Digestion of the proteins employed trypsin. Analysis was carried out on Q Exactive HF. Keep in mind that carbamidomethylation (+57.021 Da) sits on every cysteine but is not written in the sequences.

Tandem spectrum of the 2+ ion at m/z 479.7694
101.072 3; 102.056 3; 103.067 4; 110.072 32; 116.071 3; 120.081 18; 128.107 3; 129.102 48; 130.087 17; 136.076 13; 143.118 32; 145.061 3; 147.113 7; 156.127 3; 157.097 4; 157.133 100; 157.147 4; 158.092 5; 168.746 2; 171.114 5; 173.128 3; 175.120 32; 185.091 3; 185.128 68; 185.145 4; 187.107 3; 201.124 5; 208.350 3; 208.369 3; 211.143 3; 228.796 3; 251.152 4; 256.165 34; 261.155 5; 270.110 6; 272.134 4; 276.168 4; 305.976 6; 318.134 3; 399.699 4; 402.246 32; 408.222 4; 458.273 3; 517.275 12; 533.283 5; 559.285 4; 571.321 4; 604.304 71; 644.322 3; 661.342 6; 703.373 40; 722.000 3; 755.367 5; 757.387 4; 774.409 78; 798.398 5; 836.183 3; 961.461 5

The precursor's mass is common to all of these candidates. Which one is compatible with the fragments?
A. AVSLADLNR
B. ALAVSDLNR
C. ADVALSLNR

B. b and y ions matched in the spectrum: 4 for A, 8 for B and 2 for C.

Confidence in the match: near certain
Ions assigned: 143.118 [internal AV-CO] | 157.133 [a2] | 158.092 [y1-NH3] | 171.114 [internal AV] | 175.120 [y1] | 185.128 [b2] | 187.107 [internal VS] | 256.165 [b3] | 272.134 [y2-NH3] | 402.246 [y3] | 517.275 [y4] | 604.304 [y5] | 703.373 [y6] | 757.387 [y7-NH3] | 774.409 [y7]